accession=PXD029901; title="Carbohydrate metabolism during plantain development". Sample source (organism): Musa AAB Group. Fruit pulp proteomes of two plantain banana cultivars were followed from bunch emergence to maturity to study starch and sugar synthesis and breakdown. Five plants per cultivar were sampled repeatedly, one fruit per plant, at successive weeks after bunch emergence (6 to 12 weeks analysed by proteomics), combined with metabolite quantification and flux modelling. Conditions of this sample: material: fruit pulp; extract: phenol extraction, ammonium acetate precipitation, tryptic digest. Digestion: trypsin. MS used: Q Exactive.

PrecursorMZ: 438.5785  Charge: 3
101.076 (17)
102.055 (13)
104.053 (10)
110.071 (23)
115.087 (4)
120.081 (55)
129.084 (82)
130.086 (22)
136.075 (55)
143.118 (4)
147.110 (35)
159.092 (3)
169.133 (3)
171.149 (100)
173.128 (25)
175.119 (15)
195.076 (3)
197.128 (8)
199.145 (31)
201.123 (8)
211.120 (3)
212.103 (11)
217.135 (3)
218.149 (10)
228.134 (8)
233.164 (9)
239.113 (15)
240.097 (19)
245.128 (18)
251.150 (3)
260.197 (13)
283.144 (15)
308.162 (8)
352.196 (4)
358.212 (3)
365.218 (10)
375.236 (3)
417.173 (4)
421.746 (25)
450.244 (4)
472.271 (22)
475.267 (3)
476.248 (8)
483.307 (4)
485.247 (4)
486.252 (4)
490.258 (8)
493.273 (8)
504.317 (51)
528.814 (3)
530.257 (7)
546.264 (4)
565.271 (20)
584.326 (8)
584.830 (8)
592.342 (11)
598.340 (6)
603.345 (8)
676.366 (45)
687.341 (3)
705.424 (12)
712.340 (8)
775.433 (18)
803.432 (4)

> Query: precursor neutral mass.
A neutral mass of 1312.714 Da follows from (m/z − 1.00728) × 3.

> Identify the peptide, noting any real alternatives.
  EQLTHLVQFAK: confident

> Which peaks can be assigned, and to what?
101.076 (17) n/a
102.055 (13) a1+
104.053 (10) n/a
110.071 (23) H immonium
115.087 (4) n/a
120.081 (55) F immonium
129.084 (82) n/a
130.086 (22) y1-NH3+
136.075 (55) n/a
143.118 (4) n/a
147.110 (35) y1+
159.092 (3) n/a
169.133 (3) n/a
171.149 (100) n/a
173.128 (25) n/a
175.119 (15) n/a
195.076 (3) n/a
197.128 (8) n/a
199.145 (31) n/a
201.123 (8) y2-NH3+
211.120 (3) n/a
212.103 (11) n/a
217.135 (3) n/a
218.149 (10) y2+
228.134 (8) n/a
233.164 (9) n/a
239.113 (15) n/a
240.097 (19) b2-H2O+
245.128 (18) n/a
251.150 (3) n/a
260.197 (13) n/a
283.144 (15) n/a
308.162 (8) n/a
352.196 (4) int(LTH)
358.212 (3) n/a
365.218 (10) y3+
375.236 (3) n/a
417.173 (4) n/a
421.746 (25) y7++
450.244 (4) n/a
472.271 (22) y8++
475.267 (3) b8++
476.248 (8) y4-NH3+
483.307 (4) n/a
485.247 (4) n/a
486.252 (4) n/a
490.258 (8) n/a
493.273 (8) y4+
504.317 (51) n/a
528.814 (3) y9++
530.257 (7) n/a
546.264 (4) n/a
565.271 (20) n/a
584.326 (8) y10-NH3++
584.830 (8) y10-NH3++ isotope
592.342 (11) y5+
598.340 (6) n/a
603.345 (8) n/a
676.366 (45) n/a
687.341 (3) n/a
705.424 (12) y6+
712.340 (8) n/a
775.433 (18) n/a
803.432 (4) b7-H2O+